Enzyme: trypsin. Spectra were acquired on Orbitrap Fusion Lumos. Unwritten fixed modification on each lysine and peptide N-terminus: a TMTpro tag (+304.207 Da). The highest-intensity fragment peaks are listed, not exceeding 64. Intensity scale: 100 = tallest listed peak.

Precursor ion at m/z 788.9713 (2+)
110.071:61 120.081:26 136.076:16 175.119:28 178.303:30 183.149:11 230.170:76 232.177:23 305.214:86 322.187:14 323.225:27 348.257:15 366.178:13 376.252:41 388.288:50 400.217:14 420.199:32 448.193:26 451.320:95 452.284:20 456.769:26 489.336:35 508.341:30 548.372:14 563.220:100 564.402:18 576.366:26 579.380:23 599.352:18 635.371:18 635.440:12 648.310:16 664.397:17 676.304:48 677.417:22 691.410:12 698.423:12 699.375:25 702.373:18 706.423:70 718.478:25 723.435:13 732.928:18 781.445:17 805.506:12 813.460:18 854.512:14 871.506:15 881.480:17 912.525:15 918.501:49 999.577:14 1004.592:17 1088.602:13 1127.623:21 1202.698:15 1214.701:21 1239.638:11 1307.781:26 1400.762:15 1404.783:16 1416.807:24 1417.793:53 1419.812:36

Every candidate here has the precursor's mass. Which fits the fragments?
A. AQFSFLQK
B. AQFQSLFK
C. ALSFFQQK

The peptide is ALSFFQQK (C). Matched fragment ions of the b and y series: 3 for A, 2 for B and 8 for C.

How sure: 95%
Fragment ions:
  120.081 F immonium
  305.214 whole tag
  348.257 a1
  376.252 b1
  451.320 y1
  489.336 b2
  548.372 a3
  576.366 b3
  579.380 y2
  723.435 b4
  854.512 y4
  1088.602 y6